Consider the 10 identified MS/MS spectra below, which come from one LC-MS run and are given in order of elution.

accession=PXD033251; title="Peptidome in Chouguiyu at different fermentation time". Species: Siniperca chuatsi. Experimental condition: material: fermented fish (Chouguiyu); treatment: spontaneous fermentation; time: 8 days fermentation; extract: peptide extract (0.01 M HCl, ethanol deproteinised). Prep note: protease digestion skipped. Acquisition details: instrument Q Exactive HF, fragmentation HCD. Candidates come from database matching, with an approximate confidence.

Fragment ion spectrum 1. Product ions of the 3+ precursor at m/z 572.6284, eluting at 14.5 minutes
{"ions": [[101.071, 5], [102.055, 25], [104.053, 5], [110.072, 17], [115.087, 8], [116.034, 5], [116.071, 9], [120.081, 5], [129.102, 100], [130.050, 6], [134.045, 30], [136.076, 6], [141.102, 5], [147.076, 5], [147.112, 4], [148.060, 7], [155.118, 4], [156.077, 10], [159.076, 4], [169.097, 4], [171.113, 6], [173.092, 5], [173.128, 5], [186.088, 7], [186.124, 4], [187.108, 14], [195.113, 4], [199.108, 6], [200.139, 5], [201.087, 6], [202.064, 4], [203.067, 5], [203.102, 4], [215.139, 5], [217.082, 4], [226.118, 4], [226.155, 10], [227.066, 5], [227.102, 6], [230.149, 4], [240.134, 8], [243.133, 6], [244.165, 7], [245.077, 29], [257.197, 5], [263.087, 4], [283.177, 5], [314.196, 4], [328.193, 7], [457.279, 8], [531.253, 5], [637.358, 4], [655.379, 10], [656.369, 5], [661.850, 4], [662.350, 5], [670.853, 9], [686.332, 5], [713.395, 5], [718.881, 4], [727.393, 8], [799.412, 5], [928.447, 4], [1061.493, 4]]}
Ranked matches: {"KKAEPTPGKMQGSLED": "90%"}
Formula: C72H122N20O26S; Calculated monoisotopic mass: 1714.8560 Da; Precursor mass error: +4.3 ppm; Cleavages seen: 6 of 15; Order not shown by the fragments: A3-E4, P5-T6, P7-S13
Explained peaks:
mz,ion
134.045,y1 +D
263.087,y2 +E
1061.493,y10
531.253,y10++
257.197,b2 +KK
129.102,b2++
457.279,b4 +AE
655.379,b6 +PT
328.193,b6++
670.853,b13++
727.393,b14++ +L
116.034,y1-H2O
245.077,y2-H2O
661.850,b13-H2O++
718.881,b14-NH3++
171.113,int(PT-CO)
173.092,int(AE-CO)
186.088,int(QG)
186.124,int(GK)
199.108,int(PT)
200.139,int(KA)
201.087,int(AE)
215.139,int(LE-CO)
227.102,int(EP)
243.133,int(LE)
283.177,int(PGK)
101.071,imm Q
102.055,imm E
104.053,imm M
662.350,b13-H2O++ iso1

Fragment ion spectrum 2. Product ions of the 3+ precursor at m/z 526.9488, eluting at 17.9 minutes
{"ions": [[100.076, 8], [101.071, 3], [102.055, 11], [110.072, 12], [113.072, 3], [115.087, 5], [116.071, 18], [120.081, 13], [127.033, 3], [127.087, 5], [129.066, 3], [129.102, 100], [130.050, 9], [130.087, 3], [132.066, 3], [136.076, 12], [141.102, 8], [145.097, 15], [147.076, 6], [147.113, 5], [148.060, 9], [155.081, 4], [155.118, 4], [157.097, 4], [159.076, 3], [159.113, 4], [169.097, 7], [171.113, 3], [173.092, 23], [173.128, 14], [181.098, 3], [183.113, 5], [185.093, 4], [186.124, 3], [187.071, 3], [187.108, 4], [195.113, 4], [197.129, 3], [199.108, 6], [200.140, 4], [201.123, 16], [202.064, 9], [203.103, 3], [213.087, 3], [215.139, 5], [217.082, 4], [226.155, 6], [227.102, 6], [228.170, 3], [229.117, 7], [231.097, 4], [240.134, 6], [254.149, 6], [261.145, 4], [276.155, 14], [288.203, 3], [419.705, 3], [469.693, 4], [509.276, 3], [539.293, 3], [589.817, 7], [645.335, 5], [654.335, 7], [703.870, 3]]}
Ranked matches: {"ATVETDTGKTVTVKE": "90%"}
Formula: C66H115N17O27; Calculated monoisotopic mass: 1577.8148 Da; Precursor mass error: +6.2 ppm; Cleavages seen: 6 of 14; Order not shown by the fragments: A1-T2, D6-V13
Explained peaks:
mz,ion
148.060,y1 +E
276.155,y2 +K
539.293,y10++
589.817,y11++ +T
654.335,y12++ +E
703.870,y13++ +V
173.092,b2 +AT
130.050,y1-H2O
645.335,y12-H2O++
155.081,b2-H2O
254.149,b3-H2O
145.097,a2
102.055,imm E

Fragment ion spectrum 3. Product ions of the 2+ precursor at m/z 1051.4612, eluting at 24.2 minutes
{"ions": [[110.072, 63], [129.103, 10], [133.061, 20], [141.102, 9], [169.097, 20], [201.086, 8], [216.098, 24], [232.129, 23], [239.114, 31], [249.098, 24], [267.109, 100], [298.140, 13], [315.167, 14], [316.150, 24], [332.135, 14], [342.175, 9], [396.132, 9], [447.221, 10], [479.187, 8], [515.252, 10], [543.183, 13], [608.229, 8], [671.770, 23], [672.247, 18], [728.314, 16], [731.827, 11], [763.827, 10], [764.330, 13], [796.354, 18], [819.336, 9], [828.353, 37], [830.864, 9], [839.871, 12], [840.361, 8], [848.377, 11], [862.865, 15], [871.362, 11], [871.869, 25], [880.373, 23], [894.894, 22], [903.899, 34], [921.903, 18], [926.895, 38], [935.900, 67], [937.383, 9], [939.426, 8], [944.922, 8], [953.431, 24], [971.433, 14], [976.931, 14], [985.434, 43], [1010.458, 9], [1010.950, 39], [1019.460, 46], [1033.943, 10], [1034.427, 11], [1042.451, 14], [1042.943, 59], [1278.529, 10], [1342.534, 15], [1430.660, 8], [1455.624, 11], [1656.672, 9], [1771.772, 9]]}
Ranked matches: {"HEM[Oxidation]EEAQERADIAESQVN": "99%"}
Formula: C83H132N26O36S; Calculated monoisotopic mass: 2100.9018 Da; Precursor mass error: +2.9 ppm; Cleavages seen: 9 of 17; Order not shown by the fragments: H1-E2, M3-E4, E5-D11
Explained peaks:
mz,ion
133.061,y1 +N
232.129,y2 +V
447.221,y4 +SQ
267.109,b2 +HE
543.183,b4 +M[Oxidation]E
1342.534,b11
671.770,b11++
1455.624,b12 +I
728.314,b12++
763.827,b13++ +A
828.353,b14++ +E
871.869,b15++ +S
935.900,b16++ +Q
985.434,b17++ +V
342.175,y3-H2O
249.098,b2-H2O
396.132,b3-H2O
479.187,b4-CH4SO
608.229,b5-CH4SO
1278.529,b11-CH4SO
862.865,b15-H2O++
926.895,b16-H2O++
239.114,a2
1019.460,precursor-CH4SO++
1042.451,precursor-H2O++
1042.943,precursor-NH3++
201.086,int(EA)
216.098,int(SQ)
315.167,int(SQV)
110.072,imm H
764.330,b13++ iso1

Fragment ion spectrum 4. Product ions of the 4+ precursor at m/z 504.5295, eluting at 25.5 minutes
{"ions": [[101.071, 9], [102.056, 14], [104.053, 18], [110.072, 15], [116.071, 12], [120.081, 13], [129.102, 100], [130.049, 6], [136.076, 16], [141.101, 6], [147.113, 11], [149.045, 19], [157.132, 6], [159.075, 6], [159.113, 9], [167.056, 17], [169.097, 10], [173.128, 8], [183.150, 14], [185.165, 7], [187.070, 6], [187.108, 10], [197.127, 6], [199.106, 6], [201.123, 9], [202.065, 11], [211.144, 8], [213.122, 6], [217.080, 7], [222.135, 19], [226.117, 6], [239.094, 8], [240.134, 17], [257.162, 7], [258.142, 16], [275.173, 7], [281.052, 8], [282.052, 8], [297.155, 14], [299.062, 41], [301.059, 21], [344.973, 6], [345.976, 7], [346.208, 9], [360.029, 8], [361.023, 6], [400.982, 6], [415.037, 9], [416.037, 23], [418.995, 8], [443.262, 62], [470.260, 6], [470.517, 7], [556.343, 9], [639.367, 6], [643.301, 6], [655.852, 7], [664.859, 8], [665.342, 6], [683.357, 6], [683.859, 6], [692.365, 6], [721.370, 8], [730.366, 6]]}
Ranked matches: {"EKKLEKGEAIDSMIPAQK": "90%"}
Formula: C87H151N23O29S; Calculated monoisotopic mass: 2014.0769 Da; Precursor mass error: +6.0 ppm; Cleavages seen: 7 of 17; Order not shown by the fragments: E1-K2, K3-S12
Explained peaks:
mz,ion
147.113,y1 +K
275.173,y2 +Q
346.208,y3 +A
443.262,y4 +P
222.135,y4++
556.343,y5 +I
258.142,b2 +EK
664.859,b12++
730.366,b13++ +M
129.102,y1-H2O
257.162,y2-H2O
240.134,b2-H2O
655.852,b12-H2O++
721.370,b13-H2O++
102.056,a1
297.155,int(PAQ)
101.071,imm Q
104.053,imm M

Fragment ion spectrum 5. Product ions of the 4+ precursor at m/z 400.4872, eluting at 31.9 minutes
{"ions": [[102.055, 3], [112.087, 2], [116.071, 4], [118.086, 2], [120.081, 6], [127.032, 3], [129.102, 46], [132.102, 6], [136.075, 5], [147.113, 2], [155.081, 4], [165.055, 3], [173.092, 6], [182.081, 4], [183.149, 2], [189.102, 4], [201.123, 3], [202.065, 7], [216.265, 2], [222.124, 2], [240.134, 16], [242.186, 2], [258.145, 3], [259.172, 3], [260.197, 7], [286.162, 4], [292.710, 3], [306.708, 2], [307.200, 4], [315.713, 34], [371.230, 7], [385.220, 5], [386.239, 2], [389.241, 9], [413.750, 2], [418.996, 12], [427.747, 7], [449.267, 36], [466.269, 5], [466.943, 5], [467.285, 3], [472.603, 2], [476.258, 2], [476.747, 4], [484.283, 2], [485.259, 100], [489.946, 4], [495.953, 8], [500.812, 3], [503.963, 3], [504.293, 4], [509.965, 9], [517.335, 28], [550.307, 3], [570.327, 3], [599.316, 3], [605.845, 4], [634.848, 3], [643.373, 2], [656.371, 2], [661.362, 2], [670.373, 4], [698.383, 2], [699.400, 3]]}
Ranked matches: {"AEREIVRDIKEKL": "99%"}
Formula: C69H123N21O22; Calculated monoisotopic mass: 1597.9152 Da; Precursor mass error: +2.8 ppm; Cleavages seen: 9 of 12; Order not shown by the fragments: E2-I5
Explained peaks:
mz,ion
132.102,y1 +L
260.197,y2 +K
389.241,y3 +E
517.335,y4 +K
259.172,y4++
315.713,y5++ +I
500.812,y8++ +VRD
509.965,y12+++
599.316,b5
698.383,b6 +V
427.747,b7++ +R
485.259,b8++ +D
605.845,b10++ +IK
670.373,b11++ +E
489.946,b12+++ +K
242.186,y2-H2O
371.230,y3-H2O
306.708,y5-H2O++
307.200,y5-NH3++
476.258,b8-H2O++
476.747,b8-NH3++
661.362,b11-H2O++
173.092,a2
240.134,int(KE-H2O)
258.145,int(KE)
385.220,int(RDI)
386.239,int(KEK)
102.055,imm E
112.087,imm R-NH3

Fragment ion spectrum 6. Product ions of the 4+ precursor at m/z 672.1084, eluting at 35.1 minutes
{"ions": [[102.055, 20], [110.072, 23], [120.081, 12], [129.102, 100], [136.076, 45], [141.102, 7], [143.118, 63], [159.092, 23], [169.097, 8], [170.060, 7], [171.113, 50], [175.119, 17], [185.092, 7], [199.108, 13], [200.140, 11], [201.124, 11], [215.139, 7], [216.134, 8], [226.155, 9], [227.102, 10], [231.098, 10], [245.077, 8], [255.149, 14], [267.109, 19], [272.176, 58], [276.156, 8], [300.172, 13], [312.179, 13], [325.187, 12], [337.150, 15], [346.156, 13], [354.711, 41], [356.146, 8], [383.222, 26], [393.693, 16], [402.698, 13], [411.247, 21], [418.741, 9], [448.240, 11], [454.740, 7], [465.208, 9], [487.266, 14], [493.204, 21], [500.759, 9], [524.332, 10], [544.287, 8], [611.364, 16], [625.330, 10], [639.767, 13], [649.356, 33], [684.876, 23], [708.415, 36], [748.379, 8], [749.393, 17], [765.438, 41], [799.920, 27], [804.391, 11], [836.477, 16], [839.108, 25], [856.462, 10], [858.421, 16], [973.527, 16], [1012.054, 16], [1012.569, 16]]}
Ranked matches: {"VAPEEHPTLLTEAPLNPKANREKM": "90%"}
Formula: C117H193N33O37S; Calculated monoisotopic mass: 2684.3956 Da; Precursor mass error: +3.3 ppm; Cleavages seen: 10 of 23; Order not shown by the fragments: V1-A2, P3-H6, P7-L9, P14-L15, P17-K18, A19-M24
Explained peaks:
mz,ion
748.379,y6
973.527,y8 +PK
487.266,y8++
649.356,y11++ +PLN
684.876,y12++ +A
749.393,y13++ +E
856.462,y15++ +LT
1012.054,y18++ +PTL
839.108,y22+++
171.113,b2 +VA
544.287,b10++
799.920,b15++
143.118,a2
325.187,int(PLN)
356.146,int(PEE)
465.208,int(EHPT)
493.204,int(PEEH)
102.055,imm E
110.072,imm H
Likely co-fragmented peptide: WISKQEYDEAGPSIVHR, 3+, precursor 672.34. Ions: y1 175.119, b2 300.172, y2 312.179, y3 411.247, y4 524.332, y5 611.364, y6 708.415, y7 765.438, y8 836.477

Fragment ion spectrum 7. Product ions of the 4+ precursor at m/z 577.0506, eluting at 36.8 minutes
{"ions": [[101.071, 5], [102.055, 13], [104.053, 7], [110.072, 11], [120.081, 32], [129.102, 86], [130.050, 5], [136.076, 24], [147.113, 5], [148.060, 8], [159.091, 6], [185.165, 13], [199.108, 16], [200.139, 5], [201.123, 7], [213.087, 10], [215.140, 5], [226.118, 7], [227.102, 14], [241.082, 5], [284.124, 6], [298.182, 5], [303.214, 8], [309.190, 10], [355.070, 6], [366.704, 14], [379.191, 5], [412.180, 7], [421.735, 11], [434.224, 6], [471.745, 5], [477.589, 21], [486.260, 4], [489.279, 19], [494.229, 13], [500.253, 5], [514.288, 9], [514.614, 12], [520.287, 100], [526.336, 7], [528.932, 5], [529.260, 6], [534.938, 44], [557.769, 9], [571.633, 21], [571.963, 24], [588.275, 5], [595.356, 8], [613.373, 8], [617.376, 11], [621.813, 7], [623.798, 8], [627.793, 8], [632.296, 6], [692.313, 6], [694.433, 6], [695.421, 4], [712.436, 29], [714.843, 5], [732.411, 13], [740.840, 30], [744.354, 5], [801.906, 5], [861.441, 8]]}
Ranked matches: {"KVLNASVIPEGQFMDNKKASE": "90%"}
Formula: C100H165N27O33S; Calculated monoisotopic mass: 2304.1784 Da; Precursor mass error: -2.2 ppm; Cleavages seen: 8 of 20; Order not shown by the fragments: K1-A5, G11-K17, K18-S20
Explained peaks:
mz,ion
148.060,y1 +E
434.224,y4 +KAS
627.793,y11++
692.313,y12++ +E
740.840,y13++ +P
494.229,y13+++
526.336,b5
613.373,b6 +S
712.436,b7 +V
130.050,y1-H2O
595.356,b6-H2O
298.182,b6-H2O++
284.124,int(PEG)
412.180,int(PEGQ)
101.071,imm Q
102.055,imm E
104.053,imm M
120.081,imm F

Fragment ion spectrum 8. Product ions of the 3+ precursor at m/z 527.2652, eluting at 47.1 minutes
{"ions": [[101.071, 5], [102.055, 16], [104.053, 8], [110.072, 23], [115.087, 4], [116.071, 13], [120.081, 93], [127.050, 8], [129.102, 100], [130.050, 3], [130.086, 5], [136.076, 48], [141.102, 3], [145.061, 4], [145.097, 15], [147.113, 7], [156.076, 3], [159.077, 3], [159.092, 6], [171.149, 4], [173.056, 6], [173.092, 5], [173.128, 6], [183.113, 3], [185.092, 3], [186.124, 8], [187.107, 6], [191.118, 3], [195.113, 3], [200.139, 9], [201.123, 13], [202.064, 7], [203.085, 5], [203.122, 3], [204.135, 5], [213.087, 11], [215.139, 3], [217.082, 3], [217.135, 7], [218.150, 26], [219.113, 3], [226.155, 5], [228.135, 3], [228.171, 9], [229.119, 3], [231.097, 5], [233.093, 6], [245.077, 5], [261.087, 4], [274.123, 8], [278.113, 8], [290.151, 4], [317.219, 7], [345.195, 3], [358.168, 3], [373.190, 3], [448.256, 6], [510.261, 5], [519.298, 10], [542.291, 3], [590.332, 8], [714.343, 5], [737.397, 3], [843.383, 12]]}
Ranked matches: {"GDGKIGADEFAAMVKA": "99%"}
Formula: C68H110N18O23S; Calculated monoisotopic mass: 1578.7712 Da; Precursor mass error: +1.6 ppm; Cleavages seen: 9 of 15; Order not shown by the fragments: G1-D2, G3-K4, I5-D8, K15-A16
Explained peaks:
mz,ion
218.150,y2 +KA
317.219,y3 +V
448.256,y4 +M
519.298,y5 +A
590.332,y6 +A
737.397,y7 +F
173.056,b2 +GD
358.168,b4 +GK
714.343,b8
843.383,b9 +E
200.139,y2-H2O
201.123,y2-NH3
510.261,b6-H2O
145.061,a2
274.123,int(AAM)
290.151,int(FAA)
373.190,int(AAMV)
102.055,imm E
104.053,imm M
120.081,imm F

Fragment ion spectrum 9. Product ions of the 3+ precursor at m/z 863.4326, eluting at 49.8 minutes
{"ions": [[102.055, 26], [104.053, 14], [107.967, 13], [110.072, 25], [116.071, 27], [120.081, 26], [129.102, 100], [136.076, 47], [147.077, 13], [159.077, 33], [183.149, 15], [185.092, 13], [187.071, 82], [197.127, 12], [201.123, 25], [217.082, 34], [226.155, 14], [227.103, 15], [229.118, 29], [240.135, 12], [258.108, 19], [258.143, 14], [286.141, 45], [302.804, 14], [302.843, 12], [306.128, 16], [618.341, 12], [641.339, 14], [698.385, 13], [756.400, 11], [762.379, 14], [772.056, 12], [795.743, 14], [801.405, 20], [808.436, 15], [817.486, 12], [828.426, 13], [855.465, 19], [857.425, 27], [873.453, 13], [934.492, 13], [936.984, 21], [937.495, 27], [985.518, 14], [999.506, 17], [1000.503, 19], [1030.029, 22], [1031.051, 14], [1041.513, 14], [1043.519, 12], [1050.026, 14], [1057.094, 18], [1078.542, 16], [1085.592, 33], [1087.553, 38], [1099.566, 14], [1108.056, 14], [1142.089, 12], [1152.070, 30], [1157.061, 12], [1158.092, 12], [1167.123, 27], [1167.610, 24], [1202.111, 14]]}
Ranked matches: {"GEVEDSVQEARNAEEKAKKAITDA": "90%"}
Formula: C106H178N32O43; Calculated monoisotopic mass: 2587.2726 Da; Precursor mass error: +1.3 ppm; Cleavages seen: 10 of 23; Order not shown by the fragments: G1-E2, S6-V7, Q8-E9, A10-K16, A17-K18, A20-I21, T22-A24
Explained peaks:
mz,ion
306.128,y3 +TDA
618.341,y6 +KAI
817.486,y8 +AK
808.436,y15++
936.984,y17++ +QE
1030.029,y19++ +SV
1087.553,y20++ +D
1152.070,y21++ +E
801.405,y22+++ +V
187.071,b2 +GE
286.141,b3 +V
1050.026,b19++
1142.089,b21++ +AI
1078.542,y20-H2O++
1041.513,b19-NH3++
159.077,a2
258.143,a3
857.425,precursor-H2O+++
102.055,imm E

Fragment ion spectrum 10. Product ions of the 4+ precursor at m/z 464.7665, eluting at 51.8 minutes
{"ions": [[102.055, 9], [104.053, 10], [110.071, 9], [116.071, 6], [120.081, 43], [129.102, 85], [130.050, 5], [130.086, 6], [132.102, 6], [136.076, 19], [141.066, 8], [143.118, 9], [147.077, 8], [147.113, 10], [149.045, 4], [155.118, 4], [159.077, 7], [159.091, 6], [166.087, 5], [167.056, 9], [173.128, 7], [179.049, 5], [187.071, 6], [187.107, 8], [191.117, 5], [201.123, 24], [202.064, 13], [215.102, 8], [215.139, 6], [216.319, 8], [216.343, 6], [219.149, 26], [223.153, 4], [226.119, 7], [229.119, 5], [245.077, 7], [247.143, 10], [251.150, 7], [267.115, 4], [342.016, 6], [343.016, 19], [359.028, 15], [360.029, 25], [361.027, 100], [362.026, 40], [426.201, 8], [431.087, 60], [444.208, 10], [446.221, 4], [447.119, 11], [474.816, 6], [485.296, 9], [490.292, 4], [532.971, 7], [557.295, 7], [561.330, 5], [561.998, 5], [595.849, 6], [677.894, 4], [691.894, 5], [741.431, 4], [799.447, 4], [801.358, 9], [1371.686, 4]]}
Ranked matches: {"ADKEIEDLKIKVVDLAG": "90%"}
Formula: C82H142N20O28; Calculated monoisotopic mass: 1855.0302 Da; Precursor mass error: +3.6 ppm; Cleavages seen: 8 of 16; Order not shown by the fragments: A1-D2, K3-E4, E6-D7, L8-V12, A16-G17
Explained peaks:
mz,ion
147.077,y2 +AG
187.071,b2 +AD
444.208,b4 +KE
557.295,b5 +I
801.358,b7 +ED
691.894,b12++
741.431,b13++ +V
532.971,b14+++ +D
426.201,b4-H2O
159.077,a2
102.055,imm E